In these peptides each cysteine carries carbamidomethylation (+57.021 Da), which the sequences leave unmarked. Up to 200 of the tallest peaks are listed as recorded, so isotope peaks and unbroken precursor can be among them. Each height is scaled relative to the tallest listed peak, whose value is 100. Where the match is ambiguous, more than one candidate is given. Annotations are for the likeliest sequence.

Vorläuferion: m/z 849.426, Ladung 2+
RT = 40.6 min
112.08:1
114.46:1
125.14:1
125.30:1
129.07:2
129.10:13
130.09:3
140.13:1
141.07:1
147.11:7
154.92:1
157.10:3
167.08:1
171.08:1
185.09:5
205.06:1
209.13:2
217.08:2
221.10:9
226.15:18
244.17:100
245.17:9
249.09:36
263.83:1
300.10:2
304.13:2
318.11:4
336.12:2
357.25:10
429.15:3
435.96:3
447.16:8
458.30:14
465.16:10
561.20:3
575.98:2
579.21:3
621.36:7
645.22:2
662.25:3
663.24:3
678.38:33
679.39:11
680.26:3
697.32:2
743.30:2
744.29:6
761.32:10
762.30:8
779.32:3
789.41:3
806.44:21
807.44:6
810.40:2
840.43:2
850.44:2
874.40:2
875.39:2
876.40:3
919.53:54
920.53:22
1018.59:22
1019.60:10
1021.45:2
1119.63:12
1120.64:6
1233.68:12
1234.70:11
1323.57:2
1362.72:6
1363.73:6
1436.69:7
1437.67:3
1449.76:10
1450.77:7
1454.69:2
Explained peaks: y1+ at 147.11 | y2+ at 244.17 | y3+ at 357.25 | y4+ at 458.30 | y5+ at 621.36 | y6+ at 678.38 | y7+ at 806.44 | y8+ at 919.53 | y9+ at 1018.59 | y11+ at 1233.68 | y12+ at 1362.72 | y13+ at 1449.76 | b2+ at 249.09 | b3+ at 336.12 | b4+ at 465.16 | b5+ at 579.21 | b6+ at 680.26 | b7+ at 779.32 | b13+ at 1454.69 | y1-H2O+ at 129.10 | y1-NH3+ at 130.09 | y2-H2O+ at 226.15 | y7-NH3+ at 789.41 | b2-CH4SO+ at 185.09 | b3-H2O+ at 318.11 | b4-H2O+ at 447.16 | b5-H2O+ at 561.20 | b6-NH3+ at 663.24 | b7-H2O+ at 761.32 | b7-NH3+ at 762.30 | b8-H2O+ at 874.40 | b13-H2O+ at 1436.69 | a2+ at 221.10 | precursor-H2O++ at 840.43 | int(SE) at 217.08 | y2+ M+1 at 245.17 | y6+ M+1 at 679.39 | y7+ M+1 at 807.44 | b8-H2O+ M+1 at 875.39 | y8+ M+1 at 920.53 | y9+ M+1 at 1019.60 | y12+ M+1 at 1363.73 | y13+ M+1 at 1450.77
Match: M(ox)TSENTVLQGYTIPK
Conf.: very high
Mods: oxidation on M1; Molecular formula: C73H120N18O26S; Intensity explained: 85%; Measured neutral mass: 1696.837 Da; Order taken from the database: M1-T2

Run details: In terms of species, the sample is from Homo sapiens. Fragmentation by HCD.